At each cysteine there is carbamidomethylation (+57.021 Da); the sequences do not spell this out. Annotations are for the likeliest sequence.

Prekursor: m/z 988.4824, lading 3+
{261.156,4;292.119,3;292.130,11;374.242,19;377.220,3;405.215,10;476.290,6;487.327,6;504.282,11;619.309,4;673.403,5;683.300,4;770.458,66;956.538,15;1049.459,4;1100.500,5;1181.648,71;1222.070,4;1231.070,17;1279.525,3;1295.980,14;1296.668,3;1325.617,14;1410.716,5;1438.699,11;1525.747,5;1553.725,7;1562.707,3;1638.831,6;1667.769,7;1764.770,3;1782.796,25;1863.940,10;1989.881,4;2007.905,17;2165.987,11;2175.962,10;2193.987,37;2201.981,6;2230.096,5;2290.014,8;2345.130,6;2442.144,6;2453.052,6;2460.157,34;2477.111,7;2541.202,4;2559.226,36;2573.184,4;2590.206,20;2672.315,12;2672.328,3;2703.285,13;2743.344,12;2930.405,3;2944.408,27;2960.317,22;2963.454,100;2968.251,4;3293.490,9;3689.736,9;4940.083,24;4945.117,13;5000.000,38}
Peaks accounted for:
261.156: y2 +NK
374.242: y3 +I
487.327: y4 +I
673.403: y5 +W
770.458: y6 +P
956.538: y7 +W
1863.940: y15
2345.130: y19
2460.157: y20 +D
2559.226: y21 +V
2672.328: y22 +L
2743.344: y23 +A
292.130: b3 +GYA
405.215: b4 +L
504.282: b5 +V
619.309: b6 +D
1100.500: b10
1325.617: b12 +PQ
1438.699: b13 +I
1553.725: b14 +D
1667.769: b15 +N
1782.796: b16 +D
2007.905: b18 +PK
2193.987: b19 +W
2477.111: b21 +PW
2590.206: b22 +I
2703.285: b23 +I
377.220: y6-NH3 2+
2442.144: y20-H2O
1222.070: y20-NH3 2+
2541.202: y21-H2O
1764.770: b16-H2O
2573.184: b22-NH3
476.290: a5
2963.454: p
683.300: internal PQIDND
Assignment: GYALVDDTHQPQIDNDPKWPWIINK
Estimated confidence: 0.90
PTMs: none
Chemical formula: C136H199N35O40
Calculated mass: 2962.4614 Da
Error: -12.1 ppm
Matched intensity: 61%
Cleavages seen: 17 of 24
Measured neutral mass: 2962.425 Da
Residues the ladder does not order: G1-Y2, D7-Q10, P11-Q12, P17-K18, N24-K25

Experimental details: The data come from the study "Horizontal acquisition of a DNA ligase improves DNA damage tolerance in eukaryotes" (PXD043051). The analysed material came from Adineta vaga. Sample details: material: whole animal soluble protein extract. Proteins were proteolysed with trypsin. Acquisition was done on timsTOF Pro.